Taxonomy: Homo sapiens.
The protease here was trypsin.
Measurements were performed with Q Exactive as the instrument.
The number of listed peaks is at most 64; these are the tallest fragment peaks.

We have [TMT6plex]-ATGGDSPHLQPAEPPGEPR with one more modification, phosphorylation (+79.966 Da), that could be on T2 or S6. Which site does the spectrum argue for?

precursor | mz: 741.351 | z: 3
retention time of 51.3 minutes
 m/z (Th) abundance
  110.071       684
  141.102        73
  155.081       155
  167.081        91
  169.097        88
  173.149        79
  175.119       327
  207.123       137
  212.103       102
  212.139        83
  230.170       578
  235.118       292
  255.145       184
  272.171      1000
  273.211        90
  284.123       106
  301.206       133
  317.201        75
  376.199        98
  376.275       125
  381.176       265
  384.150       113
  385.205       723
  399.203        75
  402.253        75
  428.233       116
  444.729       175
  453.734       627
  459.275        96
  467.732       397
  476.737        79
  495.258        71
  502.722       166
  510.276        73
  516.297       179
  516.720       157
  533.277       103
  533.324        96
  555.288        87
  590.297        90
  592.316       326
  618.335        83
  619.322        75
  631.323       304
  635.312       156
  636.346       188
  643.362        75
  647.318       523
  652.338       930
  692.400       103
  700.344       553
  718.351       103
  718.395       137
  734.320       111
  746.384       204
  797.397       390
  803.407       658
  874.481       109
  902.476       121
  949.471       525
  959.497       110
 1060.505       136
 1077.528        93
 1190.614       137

S6 bears the modification, and the peptide is [TMT6plex]-ATGGDS[Phospho]PHLQPAEPPGEPR. Localization to S6 is in line with b3 at 459.275, b4 at 516.297 and b5 at 631.323; localization to T2 is not.

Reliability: 0.99
Fragment assignments: imm H (110.071), int. PA-CO (141.102), int. PG (155.081), int. PA (169.097), y1 (175.119), int. PH-CO (207.123), intact tag (230.170), int. PH (235.118), y2-NH3 (255.145), y2 (272.171), a1 (273.211), int. PGE (284.123), b1 (301.206), int. EPPG (381.176), b2 (402.253), b3 (459.275), b8-H3PO4^2 (467.732), b4 (516.297), b8^2 (516.720), y5 (555.288), b5 (631.323), y6-NH3 (635.312), y6 (652.338), b6-H3PO4 (700.344), b7-H3PO4 (797.397), y9 (949.471), y10-NH3 (1060.505), y10 (1077.528), y11 (1190.614)